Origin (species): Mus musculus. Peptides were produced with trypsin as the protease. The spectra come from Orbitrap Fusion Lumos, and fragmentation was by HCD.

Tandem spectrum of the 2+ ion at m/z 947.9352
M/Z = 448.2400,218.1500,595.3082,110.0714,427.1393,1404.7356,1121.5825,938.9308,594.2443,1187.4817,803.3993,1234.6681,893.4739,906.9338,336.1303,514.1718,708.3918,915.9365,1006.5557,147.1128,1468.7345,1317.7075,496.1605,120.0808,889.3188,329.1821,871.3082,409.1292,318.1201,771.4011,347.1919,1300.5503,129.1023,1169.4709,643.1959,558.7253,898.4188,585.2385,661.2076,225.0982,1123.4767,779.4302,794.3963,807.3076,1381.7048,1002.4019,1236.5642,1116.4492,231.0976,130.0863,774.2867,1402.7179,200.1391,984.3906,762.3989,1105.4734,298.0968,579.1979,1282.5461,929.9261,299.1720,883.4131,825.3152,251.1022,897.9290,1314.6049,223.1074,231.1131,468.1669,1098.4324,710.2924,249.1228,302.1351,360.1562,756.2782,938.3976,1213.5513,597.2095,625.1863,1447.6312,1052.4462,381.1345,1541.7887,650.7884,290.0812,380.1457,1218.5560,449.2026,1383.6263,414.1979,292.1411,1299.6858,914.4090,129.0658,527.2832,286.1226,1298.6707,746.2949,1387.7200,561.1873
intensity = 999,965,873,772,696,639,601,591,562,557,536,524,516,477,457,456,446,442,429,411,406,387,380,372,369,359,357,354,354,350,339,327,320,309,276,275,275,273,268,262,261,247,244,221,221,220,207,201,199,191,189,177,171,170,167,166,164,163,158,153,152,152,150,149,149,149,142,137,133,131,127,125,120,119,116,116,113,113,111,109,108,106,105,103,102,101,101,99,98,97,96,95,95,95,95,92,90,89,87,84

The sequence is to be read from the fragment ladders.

Precursor (2+) at m/z 947.9352: neutral mass 1893.856 Da.

The y ions, taken from the C-terminus, build up from water plus a proton (19.018):
y1 147.1128: +128.0950 = K
y2 218.1500: +71.0372 = A
y3 347.1919: +129.0419 = E
y4 448.2400: +101.0481 = T
y5 595.3082: +147.0682 = F
y6 708.3918: +113.0836 = L/I
y7 779.4302: +71.0384 = A
y8 893.4739: +114.0437 = N
y9 1006.5557: +113.0818 = L/I
y10 1121.5825: +115.0268 = D
y11 1234.6681: +113.0856 = L/I
y12 1381.7048: +147.0367 = M(+15.99)
y13 1468.7345: +87.0297 = S
Beyond the last y ion, up to the whole peptide (MH+): 426.13 = unidentified residues

With a proton (1.007) as the starting point, the b ladder from the N-terminus reads:
b2 290.0812: +289.0739 = possibly C(+57.02) + E
b3 427.1393: +137.0581 = H
b4 514.1718: +87.0325 = S
b5 661.2076: +147.0358 = M(+15.99)
b6 774.2867: +113.0791 = L/I
b7 889.3188: +115.0321 = D
b8 1002.4019: +113.0831 = L/I
b9 1116.4492: +114.0473 = N
b10 1187.4817: +71.0325 = A
b12 1447.6312: +260.1495 = possibly F + L/I

What the steps support is [gap 289.0739]HSM(+15.99)LDLNALFTEAK; they leave the rest open. Any L could be I.

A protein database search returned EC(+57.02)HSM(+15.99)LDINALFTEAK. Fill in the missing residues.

EC(+57.02) weighs 289.073, for the gap of 289.0739.
Whole peptide: calculated 1893.860 Da, measured 1893.856.

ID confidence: 99%
Explained peaks: 110.0714 immonium H; 120.0808 immonium F; 129.1023 y1-H2O; 130.0863 y1-NH3; 147.1128 y1; 200.1391 y2-H2O; 218.1500 y2; 225.0982 int HS; 231.0976 int TE; 231.1131 int FT-H2O; 249.1228 int FT; 290.0812 b2; 298.0968 int C(+57.02)H; 299.1720 int INA; 302.1351 int TEA; 329.1821 y3-H2O; 347.1919 y3; 409.1292 b3-H2O; 414.1979 int DINA; 427.1393 b3; 448.2400 y4; 449.2026 int FTEA; 496.1605 b4-H2O; 514.1718 b4; 558.7253 b9++; 585.2385 b10-H2O++; 594.2443 b10++; 595.3082 y5; 597.2095 b5-CH4SO; 643.1959 b5-H2O; 650.7884 b11++; 661.2076 b5; 708.3918 y6; 710.2924 b6-CH4SO; 746.2949 a6; 756.2782 b6-H2O; 762.3989 y7-NH3; 771.4011 y14-CH4SO++; 774.2867 b6; 779.4302 y7; 794.3963 y14-H2O++; 803.3993 y14++; 825.3152 b7-CH4SO; 871.3082 b7-H2O; 883.4131 y15++; 889.3188 b7; 893.4739 y8; 915.9365 precursor-CH4SO++; 938.3976 b8-CH4SO; 938.9308 precursor-H2O++; 984.3906 b8-H2O; 1002.4019 b8; 1006.5557 y9; 1052.4462 b9-CH4SO; 1098.4324 b9-H2O; 1116.4492 b9; 1121.5825 y10; 1123.4767 b10-CH4SO; 1169.4709 b10-H2O; 1187.4817 b10; 1234.6681 y11; 1236.5642 b11-CH4SO; 1282.5461 b11-H2O; 1317.7075 y12-CH4SO; 1381.7048 y12; 1383.6263 b12-CH4SO; 1404.7356 y13-CH4SO; 1447.6312 b12; 1468.7345 y13; 1541.7887 y14-CH4SO